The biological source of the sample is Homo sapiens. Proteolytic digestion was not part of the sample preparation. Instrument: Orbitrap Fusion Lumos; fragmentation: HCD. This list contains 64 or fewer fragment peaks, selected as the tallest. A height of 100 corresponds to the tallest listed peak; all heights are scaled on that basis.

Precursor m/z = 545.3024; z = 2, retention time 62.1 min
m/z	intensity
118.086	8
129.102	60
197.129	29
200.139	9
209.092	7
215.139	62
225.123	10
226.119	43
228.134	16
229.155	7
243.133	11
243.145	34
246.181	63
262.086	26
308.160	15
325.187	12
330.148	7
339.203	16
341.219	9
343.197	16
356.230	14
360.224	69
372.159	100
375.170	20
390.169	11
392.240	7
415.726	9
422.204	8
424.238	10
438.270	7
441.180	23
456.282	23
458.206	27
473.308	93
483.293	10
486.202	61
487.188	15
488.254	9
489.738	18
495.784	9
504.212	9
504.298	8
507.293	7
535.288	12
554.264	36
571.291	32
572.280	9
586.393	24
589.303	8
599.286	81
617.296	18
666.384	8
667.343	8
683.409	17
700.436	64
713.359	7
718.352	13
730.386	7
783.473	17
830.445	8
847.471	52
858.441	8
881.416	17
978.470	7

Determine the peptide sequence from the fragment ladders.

At charge 2+, a precursor m/z of 545.3024 gives a neutral mass of 1088.590 Da.

y series, read from the C-terminus, beginning at water plus a proton (19.018):
y1 118.086: +99.068 = V
y2 246.181: +128.095 = K
y3 360.224: +114.043 = N
y4 473.308: +113.084 = L/I
y5 586.393: +113.085 = L/I
y6 700.436: +114.043 = N
y7 847.471: +147.035 = M(+15.99)
The whole peptide (MH+) lies 242.13 above the last y ion, matching a gap that could be E + L/I, or K + N

b ladder, read from the N-terminal end, beginning with a proton (1.007):
b2 243.133: +242.126 = a gap that could be E + L/I, or K + N
b3 390.169: +147.036 = M(+15.99)
b4 504.212: +114.043 = N
b5 617.296: +113.084 = L/I
b6 730.386: +113.090 = L/I
Step from the final b ion to the whole peptide (MH+ - H2O): 341.20 = residues not identified by this step

These singly charged ions give only part of the sequence: [242.126 Da]M[Oxidation]NLLNKV. I and L are not distinguished.

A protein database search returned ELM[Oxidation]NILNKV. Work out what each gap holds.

242.126: EL, 242.127 by calculation
Whole peptide: calculated 1088.590 Da, measured 1088.590.

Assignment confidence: very strong, 99%
Fragment annotation:
118.086	y1
200.139	int(NI-CO)
215.139	a2
225.123	b2-H2O
228.134	int(NI)
229.155	y2-NH3
243.133	b2
243.145	int(NK)
246.181	y2
262.086	int(M[Oxidation]N)
341.219	int(NIL)
343.197	y3-NH3
356.230	int(LNK)
360.224	y3
372.159	b3-H2O
375.170	int(LM[Oxidation]N)
390.169	b3
392.240	y7-CH4SO(2+)
415.726	y7-NH3(2+)
424.238	y7(2+)
456.282	y4-NH3
473.308	y4
486.202	b4-H2O
487.188	b4-NH3
488.254	int(LM[Oxidation]NI)
504.212	b4
586.393	y5
589.303	a5
599.286	b5-H2O
617.296	b5
666.384	b6-CH4SO
683.409	y6-NH3
700.436	y6
713.359	b6-NH3
730.386	b6
783.473	y7-CH4SO
830.445	y7-NH3
847.471	y7